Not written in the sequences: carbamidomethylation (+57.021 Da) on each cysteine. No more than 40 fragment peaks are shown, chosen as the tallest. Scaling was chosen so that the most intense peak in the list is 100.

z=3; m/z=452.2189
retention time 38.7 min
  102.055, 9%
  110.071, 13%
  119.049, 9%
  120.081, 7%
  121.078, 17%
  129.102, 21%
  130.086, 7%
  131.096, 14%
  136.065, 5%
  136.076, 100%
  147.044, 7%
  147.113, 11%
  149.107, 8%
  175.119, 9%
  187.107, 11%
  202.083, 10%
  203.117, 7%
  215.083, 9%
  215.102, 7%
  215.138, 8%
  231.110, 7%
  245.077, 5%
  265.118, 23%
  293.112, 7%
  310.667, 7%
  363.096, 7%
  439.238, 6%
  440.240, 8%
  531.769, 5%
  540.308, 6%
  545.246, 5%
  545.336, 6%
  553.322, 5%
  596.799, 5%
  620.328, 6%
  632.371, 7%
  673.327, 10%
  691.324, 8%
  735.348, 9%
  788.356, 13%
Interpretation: YEDVIDHHAQK
Match probability: 90%
Mods: none; Chemical formula: C59H87N17O20; Error: +2.6 ppm; Cleavages seen: 4 of 10; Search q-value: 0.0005; Precursor neutral mass: 1353.635 Da; Residues the ladder does not order: Y1-E2, D3-I5, H7-Q10
Peak annotations: 147.113 = y1; 620.328 = y5; 310.667 = y5^2; 735.348 = y6; 531.769 = y9^2; 293.112 = b2; 129.102 = y1-H2O; 130.086 = y1-NH3; 265.118 = a2; 187.107 = internal-DV-CO; 215.102 = internal-DV; 245.077 = internal-ED; 102.055 = imm. E; 110.071 = imm. H; 136.076 = imm. Y

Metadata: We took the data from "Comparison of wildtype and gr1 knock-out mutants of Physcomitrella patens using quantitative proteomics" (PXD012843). The sample was prepared from Physcomitrium patens. Sample conditions: material: protonema; treatment: high light; time: 1 h; mixed genotypes: wild type background (plastid roGFP2 sensor line) and gr1 knockout. The digesting enzyme was trypsin. Tandem mass spectra were obtained on Q Exactive by means of HCD fragmentation.